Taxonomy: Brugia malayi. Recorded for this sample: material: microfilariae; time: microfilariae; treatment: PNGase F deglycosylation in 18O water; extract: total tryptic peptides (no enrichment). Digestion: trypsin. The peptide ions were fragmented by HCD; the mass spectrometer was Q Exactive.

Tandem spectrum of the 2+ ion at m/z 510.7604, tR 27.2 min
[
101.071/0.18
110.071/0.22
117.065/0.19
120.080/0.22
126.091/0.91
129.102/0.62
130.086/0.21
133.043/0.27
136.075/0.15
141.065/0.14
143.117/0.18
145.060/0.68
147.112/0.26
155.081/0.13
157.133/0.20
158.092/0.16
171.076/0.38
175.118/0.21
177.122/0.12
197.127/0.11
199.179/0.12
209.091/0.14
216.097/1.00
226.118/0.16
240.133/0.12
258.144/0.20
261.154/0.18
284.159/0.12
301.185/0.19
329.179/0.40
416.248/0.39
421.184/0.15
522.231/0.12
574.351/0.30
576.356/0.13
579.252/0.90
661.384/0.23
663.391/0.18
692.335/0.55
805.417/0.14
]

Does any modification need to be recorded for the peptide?
Yes, specifically carbamidomethylation on C8.

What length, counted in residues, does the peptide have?
10 amino acid residues.

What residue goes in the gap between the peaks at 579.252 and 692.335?
The gap amounts to 113.083; the matching residue is leucine or isoleucine (L/I) at residue mass 113.084.

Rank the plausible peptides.
1) SGALIGTC(+57.02)NK (0.99)

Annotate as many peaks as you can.
- b3, 216.097
- y5, 579.252
- b2, 145.060
- y1-H2O, 129.102
- y6, 692.335
- b4, 329.179
- C(cam) immonium, 133.043
- y1, 147.112
- y1-NH3, 130.086
- a4, 301.185
- a2, 117.065
- y2, 261.154
- y3, 421.184
- y7, 805.417
- y4, 522.231